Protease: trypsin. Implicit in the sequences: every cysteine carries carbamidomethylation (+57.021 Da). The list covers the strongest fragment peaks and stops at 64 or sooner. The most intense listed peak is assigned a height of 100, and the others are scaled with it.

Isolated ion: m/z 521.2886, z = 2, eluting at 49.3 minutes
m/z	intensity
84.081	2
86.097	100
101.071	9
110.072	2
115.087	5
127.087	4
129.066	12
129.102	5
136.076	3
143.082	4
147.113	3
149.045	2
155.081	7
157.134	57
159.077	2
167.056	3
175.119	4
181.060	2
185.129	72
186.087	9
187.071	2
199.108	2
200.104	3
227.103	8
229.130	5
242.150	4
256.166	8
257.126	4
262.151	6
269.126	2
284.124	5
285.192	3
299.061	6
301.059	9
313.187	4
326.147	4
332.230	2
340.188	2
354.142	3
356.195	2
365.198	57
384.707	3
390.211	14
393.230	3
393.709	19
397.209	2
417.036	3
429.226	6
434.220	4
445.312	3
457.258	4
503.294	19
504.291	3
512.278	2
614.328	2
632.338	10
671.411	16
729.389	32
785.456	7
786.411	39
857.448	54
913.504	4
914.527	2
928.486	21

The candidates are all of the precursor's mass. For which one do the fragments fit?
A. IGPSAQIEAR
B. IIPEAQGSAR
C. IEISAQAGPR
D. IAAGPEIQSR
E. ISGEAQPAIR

IAAGPEIQSR, listed as D. Counting the matched b and y ions gives 2 for A, 3 for B, 2 for C, 15 for D and 2 for E.

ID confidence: 99%
Interpreted peaks: 86.097 = immonium L/I, 185.129 = b2, 365.198 = y6++, 157.134 = a2, 857.448 = y8, 786.411 = y7, 729.389 = y6, 928.486 = y9, 393.709 = y7++, 503.294 = y4, 390.211 = y3, 129.066 = int. AG, 632.338 = y5, 101.071 = immonium Q, 256.166 = b3, 227.103 = int. PE, 155.081 = int. GP, 262.151 = y2, 429.226 = y8++, 115.087 = int. AA-CO, 284.124 = int. GPE, 127.087 = int. GP-CO, 242.150 = int. IQ, 313.187 = b4, 143.082 = int. AA, 175.119 = y1, 285.192 = a4, 200.104 = int. AAG, 384.707 = y7-H2O++, 397.209 = int. GPEI, 512.278 = p-H2O++, 356.195 = y6-H2O++, 199.108 = int. PE-CO, 340.188 = int. PEI, 614.328 = y5-H2O